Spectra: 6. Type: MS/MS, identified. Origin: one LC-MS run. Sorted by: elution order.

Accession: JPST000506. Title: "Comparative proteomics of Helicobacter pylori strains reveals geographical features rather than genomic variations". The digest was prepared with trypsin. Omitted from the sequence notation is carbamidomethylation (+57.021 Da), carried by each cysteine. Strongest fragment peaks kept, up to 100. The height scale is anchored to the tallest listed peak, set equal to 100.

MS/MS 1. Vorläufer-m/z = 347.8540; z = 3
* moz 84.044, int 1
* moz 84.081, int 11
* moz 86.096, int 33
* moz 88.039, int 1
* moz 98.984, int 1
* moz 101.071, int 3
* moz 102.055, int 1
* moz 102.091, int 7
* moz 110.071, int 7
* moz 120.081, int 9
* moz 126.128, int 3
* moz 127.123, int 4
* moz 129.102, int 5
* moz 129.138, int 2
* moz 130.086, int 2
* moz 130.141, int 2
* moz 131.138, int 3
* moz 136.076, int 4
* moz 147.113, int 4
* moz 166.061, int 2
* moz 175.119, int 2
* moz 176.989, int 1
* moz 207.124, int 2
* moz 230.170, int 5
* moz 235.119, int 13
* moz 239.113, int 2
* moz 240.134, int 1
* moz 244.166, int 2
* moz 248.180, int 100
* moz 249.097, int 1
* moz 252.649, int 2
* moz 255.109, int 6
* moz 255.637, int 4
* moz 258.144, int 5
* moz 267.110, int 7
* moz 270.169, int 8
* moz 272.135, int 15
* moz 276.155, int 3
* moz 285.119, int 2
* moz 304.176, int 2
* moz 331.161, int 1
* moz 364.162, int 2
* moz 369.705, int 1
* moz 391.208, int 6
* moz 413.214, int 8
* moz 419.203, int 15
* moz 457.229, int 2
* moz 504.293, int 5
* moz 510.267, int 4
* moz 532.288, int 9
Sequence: DRFLPHEK (confidence 99%)
Peak identities: 84.04 [E-H2O immonium], 84.08 [K-NH3 immonium], 86.10 [L/I immonium], 88.04 [a1], 102.06 [E immonium], 110.07 [H immonium], 120.08 [F immonium], 129.10 [y1-H2O], 130.09 [y1-NH3], 147.11 [y1], 255.11 [b2-NH3], 255.64 [y4++], 258.14 [y2-H2O], 272.14 [b2], 276.16 [y2], 364.16 [internal PHE], 391.21 [a3], 413.21 [y3], 419.20 [b3], 504.29 [a4], 510.27 [y4], 532.29 [b4]

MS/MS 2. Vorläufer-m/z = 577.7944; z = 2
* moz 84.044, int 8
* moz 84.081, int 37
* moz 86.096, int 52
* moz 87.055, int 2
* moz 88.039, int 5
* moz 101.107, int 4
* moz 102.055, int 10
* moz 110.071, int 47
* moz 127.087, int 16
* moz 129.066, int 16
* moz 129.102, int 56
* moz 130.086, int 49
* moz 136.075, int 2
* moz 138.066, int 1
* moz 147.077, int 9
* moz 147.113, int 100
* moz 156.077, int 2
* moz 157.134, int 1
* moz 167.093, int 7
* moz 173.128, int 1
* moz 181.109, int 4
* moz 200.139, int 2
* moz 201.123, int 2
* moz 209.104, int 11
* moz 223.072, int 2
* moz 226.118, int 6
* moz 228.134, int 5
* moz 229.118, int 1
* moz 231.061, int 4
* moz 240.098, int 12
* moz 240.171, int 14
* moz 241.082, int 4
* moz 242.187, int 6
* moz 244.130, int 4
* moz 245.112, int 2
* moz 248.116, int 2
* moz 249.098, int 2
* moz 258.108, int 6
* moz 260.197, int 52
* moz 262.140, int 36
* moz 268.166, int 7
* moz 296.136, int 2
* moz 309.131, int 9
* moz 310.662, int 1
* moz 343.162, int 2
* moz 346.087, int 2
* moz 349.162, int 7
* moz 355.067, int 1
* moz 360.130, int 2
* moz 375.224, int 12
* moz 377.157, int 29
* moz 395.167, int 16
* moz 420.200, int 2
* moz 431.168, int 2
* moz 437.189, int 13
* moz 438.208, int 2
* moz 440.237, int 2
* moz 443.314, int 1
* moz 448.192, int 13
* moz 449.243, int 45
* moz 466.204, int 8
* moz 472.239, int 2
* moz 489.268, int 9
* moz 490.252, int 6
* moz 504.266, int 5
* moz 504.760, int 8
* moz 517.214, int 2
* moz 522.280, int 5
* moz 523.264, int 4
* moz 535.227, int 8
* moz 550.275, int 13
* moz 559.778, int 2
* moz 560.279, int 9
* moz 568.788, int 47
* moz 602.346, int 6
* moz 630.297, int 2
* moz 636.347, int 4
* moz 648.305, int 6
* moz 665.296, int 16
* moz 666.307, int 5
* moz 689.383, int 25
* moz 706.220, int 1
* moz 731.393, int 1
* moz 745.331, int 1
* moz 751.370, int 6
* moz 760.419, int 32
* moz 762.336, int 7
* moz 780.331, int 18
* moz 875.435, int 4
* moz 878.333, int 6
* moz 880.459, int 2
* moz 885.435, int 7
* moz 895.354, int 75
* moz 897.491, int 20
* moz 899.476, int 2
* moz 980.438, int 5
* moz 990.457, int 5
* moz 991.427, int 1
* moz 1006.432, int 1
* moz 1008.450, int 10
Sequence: EQHASLNLDK (confidence 99%)
Peak identities: 84.04 [E-H2O immonium], 84.08 [K-NH3 immonium], 86.10 [L/I immonium], 87.06 [N immonium], 88.04 [D immonium], 101.11 [K immonium], 102.06 [a1], 110.07 [H immonium], 129.10 [y1-H2O], 130.09 [y1-NH3], 147.11 [y1], 173.13 [internal SL-CO], 181.11 [internal HA-CO], 200.14 [internal LN-CO], 201.12 [internal SL], 209.10 [internal HA], 228.13 [internal LN], 229.12 [internal LD], 240.10 [b2-H2O], 241.08 [b2-NH3], 244.13 [y2-H2O], 245.11 [y2-NH3], 258.11 [b2], 262.14 [y2], 296.14 [internal HAS], 343.16 [internal NLD], 375.22 [y3], 377.16 [b3-H2O], 395.17 [b3], 438.21 [a4], 440.24 [y8-H2O++], 448.19 [b4-H2O], 449.24 [y8++], 466.20 [b4], 472.24 [y4-NH3], 489.27 [y4], 504.27 [y9-H2O++], 504.76 [y9-NH3++], 535.23 [b5-H2O], 568.79 [p-H2O++], 602.35 [y5], 648.31 [b6-H2O], 689.38 [y6], 760.42 [y7], 875.44 [b8-H2O], 880.46 [y8-NH3], 990.46 [b9-H2O]

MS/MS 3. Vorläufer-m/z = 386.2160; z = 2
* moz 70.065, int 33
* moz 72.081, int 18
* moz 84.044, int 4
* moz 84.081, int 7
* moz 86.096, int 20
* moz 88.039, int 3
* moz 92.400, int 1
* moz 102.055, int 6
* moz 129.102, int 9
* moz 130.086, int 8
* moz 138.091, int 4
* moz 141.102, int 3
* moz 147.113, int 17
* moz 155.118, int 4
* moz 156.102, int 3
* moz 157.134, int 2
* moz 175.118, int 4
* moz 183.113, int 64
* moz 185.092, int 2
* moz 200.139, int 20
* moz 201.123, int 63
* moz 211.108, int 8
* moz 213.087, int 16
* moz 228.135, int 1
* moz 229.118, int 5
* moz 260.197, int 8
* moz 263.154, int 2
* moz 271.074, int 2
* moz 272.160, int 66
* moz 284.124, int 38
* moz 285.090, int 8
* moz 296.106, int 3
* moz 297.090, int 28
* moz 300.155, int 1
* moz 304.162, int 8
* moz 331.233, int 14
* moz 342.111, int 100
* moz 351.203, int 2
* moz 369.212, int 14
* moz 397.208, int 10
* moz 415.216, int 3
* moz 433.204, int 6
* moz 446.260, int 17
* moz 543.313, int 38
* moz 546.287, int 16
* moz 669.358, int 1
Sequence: EVPDAIK (confidence 95%)
Peak identities: 70.07 [P immonium], 72.08 [V immonium], 84.04 [E-H2O immonium], 84.08 [K-NH3 immonium], 86.10 [L/I immonium], 88.04 [D immonium], 102.06 [a1], 129.10 [y1-H2O], 130.09 [y1-NH3], 147.11 [y1], 185.09 [internal PD-CO], 201.12 [a2], 211.11 [b2-H2O], 213.09 [internal PD], 229.12 [b2], 260.20 [y2], 263.15 [y5-H2O++], 272.16 [y5++], 284.12 [internal PDA], 300.16 [internal DAI], 331.23 [y3], 397.21 [internal PDAI], 446.26 [y4], 543.31 [y5]

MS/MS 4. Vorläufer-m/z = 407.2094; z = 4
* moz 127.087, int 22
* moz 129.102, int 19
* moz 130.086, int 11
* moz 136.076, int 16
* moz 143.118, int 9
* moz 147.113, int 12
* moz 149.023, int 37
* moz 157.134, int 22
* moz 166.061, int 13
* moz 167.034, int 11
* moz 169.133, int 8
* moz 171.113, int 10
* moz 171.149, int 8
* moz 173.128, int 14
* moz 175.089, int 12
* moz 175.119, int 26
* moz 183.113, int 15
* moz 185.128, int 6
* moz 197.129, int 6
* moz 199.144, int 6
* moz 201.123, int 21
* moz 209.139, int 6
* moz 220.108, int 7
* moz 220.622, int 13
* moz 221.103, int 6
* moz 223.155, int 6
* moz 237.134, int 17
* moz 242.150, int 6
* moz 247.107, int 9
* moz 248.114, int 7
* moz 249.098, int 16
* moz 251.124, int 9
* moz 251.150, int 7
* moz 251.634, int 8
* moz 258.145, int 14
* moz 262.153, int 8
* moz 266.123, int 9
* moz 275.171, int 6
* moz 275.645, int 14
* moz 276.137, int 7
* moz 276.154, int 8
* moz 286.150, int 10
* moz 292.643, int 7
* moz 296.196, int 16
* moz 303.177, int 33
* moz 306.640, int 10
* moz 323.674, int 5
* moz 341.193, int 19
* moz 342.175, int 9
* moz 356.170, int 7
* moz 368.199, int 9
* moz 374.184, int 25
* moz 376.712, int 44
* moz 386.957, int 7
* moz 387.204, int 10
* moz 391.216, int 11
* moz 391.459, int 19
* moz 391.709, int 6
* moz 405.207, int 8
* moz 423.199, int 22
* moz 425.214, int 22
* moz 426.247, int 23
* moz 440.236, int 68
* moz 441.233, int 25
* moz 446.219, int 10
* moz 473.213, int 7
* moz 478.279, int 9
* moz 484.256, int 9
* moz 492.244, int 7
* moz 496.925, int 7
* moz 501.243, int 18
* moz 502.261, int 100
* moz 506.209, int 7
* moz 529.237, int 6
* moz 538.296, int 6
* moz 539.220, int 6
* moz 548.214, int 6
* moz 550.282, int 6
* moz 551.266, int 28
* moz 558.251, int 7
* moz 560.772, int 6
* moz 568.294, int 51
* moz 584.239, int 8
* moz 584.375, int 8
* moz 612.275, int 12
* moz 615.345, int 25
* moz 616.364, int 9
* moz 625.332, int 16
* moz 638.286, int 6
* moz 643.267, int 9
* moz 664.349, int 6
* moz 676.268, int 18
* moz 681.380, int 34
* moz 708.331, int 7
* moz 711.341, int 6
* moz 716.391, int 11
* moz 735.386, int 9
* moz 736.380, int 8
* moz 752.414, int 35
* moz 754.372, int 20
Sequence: M(ox)DREQVVALQHQR (confidence 99%)
Peak identities: 175.12 [y1], 220.62 [y3++], 276.14 [y4-NH3++], 286.15 [y2-NH3], 303.18 [y2], 341.19 [y5++], 368.20 [y6-NH3++], 376.71 [y6++], 426.25 [y7++], 440.24 [y3], 529.24 [internal DREQ], 548.21 [b4], 550.28 [y4-H2O], 551.27 [y4-NH3], 568.29 [y4], 612.28 [b5-CH4SO], 664.35 [y5-NH3], 676.27 [b5], 681.38 [y5], 711.34 [b6-CH4SO], 735.39 [y6-NH3], 752.41 [y6]
Probably mixed in: AMQHESLYSR (3+), giving 262.15 [y2], 425.21 [y3], 538.30 [y4], 625.33 [y5], 754.37 [y6]

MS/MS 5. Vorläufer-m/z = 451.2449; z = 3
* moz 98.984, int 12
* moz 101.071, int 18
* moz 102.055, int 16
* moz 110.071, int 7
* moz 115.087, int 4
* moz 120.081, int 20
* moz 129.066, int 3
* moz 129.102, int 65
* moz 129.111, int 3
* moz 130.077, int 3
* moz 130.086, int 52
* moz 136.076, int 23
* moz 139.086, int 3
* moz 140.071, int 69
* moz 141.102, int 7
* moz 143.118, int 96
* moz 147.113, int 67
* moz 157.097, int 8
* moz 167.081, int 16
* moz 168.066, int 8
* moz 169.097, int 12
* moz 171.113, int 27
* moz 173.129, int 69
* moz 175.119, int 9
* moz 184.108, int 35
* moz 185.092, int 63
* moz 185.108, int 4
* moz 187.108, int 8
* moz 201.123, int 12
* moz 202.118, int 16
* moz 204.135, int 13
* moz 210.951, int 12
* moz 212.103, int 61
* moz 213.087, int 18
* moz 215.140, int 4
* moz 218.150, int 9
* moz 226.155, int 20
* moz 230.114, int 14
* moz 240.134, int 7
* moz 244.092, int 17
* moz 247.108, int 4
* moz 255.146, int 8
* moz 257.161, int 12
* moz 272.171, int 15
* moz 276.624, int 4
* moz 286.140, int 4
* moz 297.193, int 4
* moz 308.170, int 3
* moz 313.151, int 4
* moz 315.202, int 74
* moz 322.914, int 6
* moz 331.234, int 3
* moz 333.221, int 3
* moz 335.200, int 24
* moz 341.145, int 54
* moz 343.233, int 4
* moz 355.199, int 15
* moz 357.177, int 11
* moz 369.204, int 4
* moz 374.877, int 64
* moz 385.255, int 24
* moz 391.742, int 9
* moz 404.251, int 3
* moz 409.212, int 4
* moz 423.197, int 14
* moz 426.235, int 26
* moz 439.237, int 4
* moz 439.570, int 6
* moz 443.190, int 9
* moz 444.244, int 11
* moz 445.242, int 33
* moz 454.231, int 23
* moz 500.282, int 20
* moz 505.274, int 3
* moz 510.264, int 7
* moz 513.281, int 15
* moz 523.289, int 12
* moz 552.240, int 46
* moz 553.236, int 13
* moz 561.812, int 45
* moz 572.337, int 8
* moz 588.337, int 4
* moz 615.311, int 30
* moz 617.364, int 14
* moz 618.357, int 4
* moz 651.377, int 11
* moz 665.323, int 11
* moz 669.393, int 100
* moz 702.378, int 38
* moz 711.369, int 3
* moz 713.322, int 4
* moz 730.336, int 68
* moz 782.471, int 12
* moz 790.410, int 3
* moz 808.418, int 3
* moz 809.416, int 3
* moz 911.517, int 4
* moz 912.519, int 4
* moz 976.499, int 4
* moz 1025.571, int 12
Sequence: QTPNELPKEPAK (confidence 99%)
Peak identities: 101.07 [a1], 102.06 [E immonium], 129.10 [y1-H2O], 130.09 [y1-NH3], 147.11 [y1], 201.12 [y2-NH3], 202.12 [a2], 212.10 [b2-H2O], 213.09 [b2-NH3], 218.15 [y2], 230.11 [b2], 297.19 [y3-H2O], 313.15 [internal TPN], 315.20 [y3], 335.20 [y6++], 341.15 [internal PNE], 355.20 [internal PKE], 357.18 [internal NEL], 374.88 [y10+++], 391.74 [y7++], 423.20 [b4-H2O], 426.24 [y4-H2O], 444.24 [y4], 445.24 [p-H2O+++], 454.23 [internal PNEL], 510.26 [b9-H2O++], 513.28 [y9++], 523.29 [internal PKEPA], 552.24 [b5-H2O], 561.81 [y10++], 572.34 [y5], 651.38 [y6-H2O], 665.32 [b6-H2O], 669.39 [y6], 782.47 [y7], 911.52 [y8], 912.52 [y8 isotope], 1025.57 [y9]

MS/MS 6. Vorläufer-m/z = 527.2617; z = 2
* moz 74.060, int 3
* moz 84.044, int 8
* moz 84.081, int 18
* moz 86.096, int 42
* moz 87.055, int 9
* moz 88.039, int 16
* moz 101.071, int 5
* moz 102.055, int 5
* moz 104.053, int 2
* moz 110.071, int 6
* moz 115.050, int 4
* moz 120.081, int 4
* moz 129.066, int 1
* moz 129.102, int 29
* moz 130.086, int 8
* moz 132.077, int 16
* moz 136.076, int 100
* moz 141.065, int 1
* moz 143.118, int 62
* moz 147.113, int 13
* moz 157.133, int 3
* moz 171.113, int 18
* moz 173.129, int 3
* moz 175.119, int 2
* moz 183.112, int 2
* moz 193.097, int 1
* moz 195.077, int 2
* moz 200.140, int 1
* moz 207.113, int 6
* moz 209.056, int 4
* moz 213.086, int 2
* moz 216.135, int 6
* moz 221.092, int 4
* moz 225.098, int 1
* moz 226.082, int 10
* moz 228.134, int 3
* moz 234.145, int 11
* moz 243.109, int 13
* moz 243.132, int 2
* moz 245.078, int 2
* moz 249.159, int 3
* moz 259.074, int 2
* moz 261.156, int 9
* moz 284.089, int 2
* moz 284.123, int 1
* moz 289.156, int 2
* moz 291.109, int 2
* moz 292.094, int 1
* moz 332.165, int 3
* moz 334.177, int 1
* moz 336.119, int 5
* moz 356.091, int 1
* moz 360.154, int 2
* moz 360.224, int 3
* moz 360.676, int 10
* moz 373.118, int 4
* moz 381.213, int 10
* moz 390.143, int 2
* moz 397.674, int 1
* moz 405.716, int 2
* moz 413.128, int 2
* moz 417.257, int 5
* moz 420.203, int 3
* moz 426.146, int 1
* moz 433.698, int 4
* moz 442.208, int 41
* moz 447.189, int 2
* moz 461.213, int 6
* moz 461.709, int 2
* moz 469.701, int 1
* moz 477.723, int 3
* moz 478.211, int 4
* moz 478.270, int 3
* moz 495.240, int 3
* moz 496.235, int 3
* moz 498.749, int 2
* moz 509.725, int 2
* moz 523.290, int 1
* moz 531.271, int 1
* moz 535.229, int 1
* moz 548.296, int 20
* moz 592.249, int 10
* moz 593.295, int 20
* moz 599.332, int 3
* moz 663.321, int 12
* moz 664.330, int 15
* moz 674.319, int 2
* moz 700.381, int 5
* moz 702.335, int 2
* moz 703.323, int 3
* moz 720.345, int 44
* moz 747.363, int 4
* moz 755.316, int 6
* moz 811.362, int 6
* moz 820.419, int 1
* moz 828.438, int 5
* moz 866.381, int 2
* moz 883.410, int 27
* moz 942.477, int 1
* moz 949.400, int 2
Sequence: GLYGDMNRK (confidence 99%)
Peak identities: 84.08 [K-NH3 immonium], 86.10 [L/I immonium], 87.06 [N immonium], 88.04 [D immonium], 104.05 [M immonium], 129.10 [y1-H2O], 130.09 [y1-NH3], 136.08 [Y immonium], 143.12 [a2], 147.11 [y1], 171.11 [b2], 193.10 [internal YG-CO], 221.09 [internal YG], 332.17 [y5++], 334.18 [b3], 336.12 [internal YGD], 360.68 [y6++], 417.26 [y3], 433.70 [y7-NH3++], 442.21 [y7++], 498.75 [y8++], 531.27 [y4-NH3], 548.30 [y4], 663.32 [y5], 702.34 [y6-H2O], 703.32 [y6-NH3], 720.35 [y6], 866.38 [y7-NH3], 883.41 [y7]
Probably mixed in: NQM(ox)APDFSK (2+), giving 234.15 [y2], 243.11 [b2], 381.21 [y3], 390.14 [b3], 593.30 [y5], 664.33 [y6], 811.36 [y7]